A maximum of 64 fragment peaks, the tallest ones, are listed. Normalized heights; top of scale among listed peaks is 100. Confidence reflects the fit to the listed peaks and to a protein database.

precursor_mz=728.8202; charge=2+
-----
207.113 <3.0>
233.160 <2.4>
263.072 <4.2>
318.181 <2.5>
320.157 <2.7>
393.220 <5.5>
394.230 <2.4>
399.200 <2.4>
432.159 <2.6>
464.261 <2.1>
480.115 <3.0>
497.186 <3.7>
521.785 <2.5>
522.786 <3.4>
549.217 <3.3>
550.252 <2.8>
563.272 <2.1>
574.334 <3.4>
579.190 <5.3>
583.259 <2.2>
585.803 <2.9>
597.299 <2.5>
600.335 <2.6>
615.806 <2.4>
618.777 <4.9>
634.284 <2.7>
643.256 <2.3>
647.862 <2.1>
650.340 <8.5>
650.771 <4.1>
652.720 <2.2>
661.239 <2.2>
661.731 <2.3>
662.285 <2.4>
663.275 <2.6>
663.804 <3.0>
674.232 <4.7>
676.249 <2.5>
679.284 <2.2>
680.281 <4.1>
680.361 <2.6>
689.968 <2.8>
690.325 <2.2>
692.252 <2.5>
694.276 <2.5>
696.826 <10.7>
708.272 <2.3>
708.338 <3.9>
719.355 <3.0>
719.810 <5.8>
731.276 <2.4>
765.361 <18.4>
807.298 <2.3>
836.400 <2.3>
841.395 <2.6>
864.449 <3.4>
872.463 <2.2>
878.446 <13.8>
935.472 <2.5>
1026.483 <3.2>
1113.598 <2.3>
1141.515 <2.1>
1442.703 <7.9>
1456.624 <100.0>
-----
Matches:
* VGC[Carbamidomethyl]DM[Oxidation]IDWAFAR	almost certain, 99%
Calculated mass: 1455.6275 Da
Bond coverage: 8 of 11
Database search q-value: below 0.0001
Protein match: N-acylglucosamine 2-epimerase (Amuc_1947, B2UNP4)
Residues: 268-279
Measured neutral mass: 1455.626 Da
Order not fixed by the main ion series: C3-D4, F10-R12
Annotated peaks:
mz,ion
393.220,y3
432.159,b4
464.261,y4
579.190,b5
618.777,y10-CH4SO^2+
650.340,y5
650.771,y10^2+
679.284,y11^2+
719.810,precursor-H2O^2+
765.361,y6
807.298,b7
878.446,y7
1456.624,precursor

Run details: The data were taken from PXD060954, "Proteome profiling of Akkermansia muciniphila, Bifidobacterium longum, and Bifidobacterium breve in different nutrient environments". Organism of origin: Akkermansia muciniphila ATCC BAA-835. The sample: strain: ATCC BAA-835; treatment: monoculture; medium: BHI base medium; material: cell pellet; time: 24 h. Proteins were cut into peptides with trypsin. The peptides were measured on timsTOF Pro.